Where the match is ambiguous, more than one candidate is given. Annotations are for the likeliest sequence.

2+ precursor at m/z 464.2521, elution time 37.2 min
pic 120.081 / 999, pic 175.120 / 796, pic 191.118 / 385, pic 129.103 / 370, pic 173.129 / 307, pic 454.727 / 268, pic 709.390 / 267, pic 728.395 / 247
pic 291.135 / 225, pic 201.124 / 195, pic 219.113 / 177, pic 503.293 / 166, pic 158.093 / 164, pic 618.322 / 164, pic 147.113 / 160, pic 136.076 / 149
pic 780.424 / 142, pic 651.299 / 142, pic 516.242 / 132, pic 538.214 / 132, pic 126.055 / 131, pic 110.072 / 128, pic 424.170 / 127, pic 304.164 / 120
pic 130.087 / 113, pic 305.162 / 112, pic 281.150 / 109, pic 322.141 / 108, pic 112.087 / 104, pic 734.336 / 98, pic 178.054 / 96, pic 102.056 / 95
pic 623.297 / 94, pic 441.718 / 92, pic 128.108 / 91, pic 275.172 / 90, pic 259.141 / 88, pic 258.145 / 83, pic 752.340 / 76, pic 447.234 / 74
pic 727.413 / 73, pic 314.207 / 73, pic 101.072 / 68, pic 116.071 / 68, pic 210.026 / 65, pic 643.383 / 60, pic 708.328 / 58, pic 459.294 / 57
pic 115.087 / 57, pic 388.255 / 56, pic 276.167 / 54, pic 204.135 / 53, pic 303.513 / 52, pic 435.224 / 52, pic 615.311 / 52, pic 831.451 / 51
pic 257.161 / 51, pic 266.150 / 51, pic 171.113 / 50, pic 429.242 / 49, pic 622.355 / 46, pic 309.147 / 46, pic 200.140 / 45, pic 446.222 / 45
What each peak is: Imm-Q = 101.072 | Imm-F = 120.081 | y_1-H2O = 129.103 | y_1-NH3 = 130.087 | Imm-Y = 136.076 | y_1 = 147.113 | a_2 = 191.118 | b_2 = 219.113 | y_2-H2O = 257.161 | y_2-NH3 = 258.145 | y_2 = 275.172 | int(ASY) = 322.141 | y_3 = 388.255 | int(SYAL) = 435.224 | y_4 = 459.294 | y_5 = 622.355 | y_6 = 709.390 | y_7 = 780.424
Ranking: {"FASYALQK": 0.99}
Mods: none
Theoretical neutral mass: 926.4862 Da
Protein match: Copper amine oxidase N-terminal domain-containing protein (KB449_35735, A0ABT6TX08)
Observed mass: 926.490 Da
Stretches of unproven order: none

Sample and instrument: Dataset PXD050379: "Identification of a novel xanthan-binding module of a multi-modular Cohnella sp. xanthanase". Sample from Cohnella sp. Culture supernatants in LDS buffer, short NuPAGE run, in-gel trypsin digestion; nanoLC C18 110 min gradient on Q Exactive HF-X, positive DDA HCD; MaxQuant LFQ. Proteins were cut into peptides with trypsin. The spectra were recorded with HCD fragmentation.